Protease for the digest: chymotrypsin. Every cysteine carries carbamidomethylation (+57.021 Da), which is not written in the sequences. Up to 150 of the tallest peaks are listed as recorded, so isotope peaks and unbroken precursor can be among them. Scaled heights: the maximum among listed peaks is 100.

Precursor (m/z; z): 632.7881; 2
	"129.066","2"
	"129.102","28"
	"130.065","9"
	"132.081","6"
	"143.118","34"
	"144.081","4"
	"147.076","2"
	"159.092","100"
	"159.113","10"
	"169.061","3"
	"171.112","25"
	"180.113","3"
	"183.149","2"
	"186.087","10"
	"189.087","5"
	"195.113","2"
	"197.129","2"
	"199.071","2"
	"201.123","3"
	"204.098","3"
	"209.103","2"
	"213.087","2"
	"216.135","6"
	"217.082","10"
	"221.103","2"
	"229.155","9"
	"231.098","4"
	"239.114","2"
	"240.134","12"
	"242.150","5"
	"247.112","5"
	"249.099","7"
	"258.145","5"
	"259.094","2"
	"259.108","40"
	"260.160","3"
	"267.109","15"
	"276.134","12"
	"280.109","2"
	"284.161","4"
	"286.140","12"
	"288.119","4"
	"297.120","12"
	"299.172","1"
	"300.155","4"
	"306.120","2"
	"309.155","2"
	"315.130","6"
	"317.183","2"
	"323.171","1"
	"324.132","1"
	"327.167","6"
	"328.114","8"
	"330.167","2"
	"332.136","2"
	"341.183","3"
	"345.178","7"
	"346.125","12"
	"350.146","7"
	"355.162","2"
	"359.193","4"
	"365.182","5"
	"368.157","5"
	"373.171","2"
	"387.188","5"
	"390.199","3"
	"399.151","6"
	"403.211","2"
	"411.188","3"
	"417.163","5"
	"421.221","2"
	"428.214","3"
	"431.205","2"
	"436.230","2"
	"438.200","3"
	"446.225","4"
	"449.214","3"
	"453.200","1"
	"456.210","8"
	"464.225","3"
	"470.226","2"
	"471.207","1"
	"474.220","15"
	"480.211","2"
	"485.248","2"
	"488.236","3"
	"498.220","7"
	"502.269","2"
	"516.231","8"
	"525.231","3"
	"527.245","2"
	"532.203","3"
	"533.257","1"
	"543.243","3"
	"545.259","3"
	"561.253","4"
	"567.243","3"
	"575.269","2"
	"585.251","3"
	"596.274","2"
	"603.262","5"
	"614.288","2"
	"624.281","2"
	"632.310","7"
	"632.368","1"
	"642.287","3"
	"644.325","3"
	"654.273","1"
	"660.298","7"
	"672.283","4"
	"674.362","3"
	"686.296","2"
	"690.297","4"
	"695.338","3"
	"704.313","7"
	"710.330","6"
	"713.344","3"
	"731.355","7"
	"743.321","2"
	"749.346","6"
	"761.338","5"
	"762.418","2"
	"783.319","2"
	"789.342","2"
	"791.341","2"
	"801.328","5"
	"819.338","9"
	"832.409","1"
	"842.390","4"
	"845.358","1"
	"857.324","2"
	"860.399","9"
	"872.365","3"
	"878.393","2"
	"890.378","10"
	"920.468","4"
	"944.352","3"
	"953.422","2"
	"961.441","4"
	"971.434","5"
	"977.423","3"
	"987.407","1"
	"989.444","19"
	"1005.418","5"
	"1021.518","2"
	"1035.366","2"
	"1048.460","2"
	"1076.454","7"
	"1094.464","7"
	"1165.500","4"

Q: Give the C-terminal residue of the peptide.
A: That is alanine (A).

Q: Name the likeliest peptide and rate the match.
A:
1. VADTEKSEEWA (0.99)

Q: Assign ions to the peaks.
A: 159.092 = imm W; 143.118 = a2; 171.112 = b2; 989.444 = b9; 474.220 = DTEK internal; 286.140 = b3; 276.134 = y2; 346.125 = DTE internal; 860.399 = b8; 328.114 = DTE-H2O internal; 516.231 = b5; 1076.454 = y9-H2O; 498.220 = b5-H2O; 731.355 = b7; 345.178 = EKS internal; 1094.464 = y9; 749.346 = y6; 327.167 = EKS-H2O internal; 387.188 = b4; 258.145 = a3; 417.163 = ADTE internal; 971.434 = b9-H2O; 842.390 = b8-H2O; 1165.500 = y10; 288.119 = ADT internal; 446.225 = TEKS internal; 359.193 = a4; 961.441 = a9; 644.325 = b6; 532.203 = SEEW internal; 488.236 = a5; 713.344 = b7-H2O; 878.393 = y7; 624.281 = p-NH3²⁺; 832.409 = a8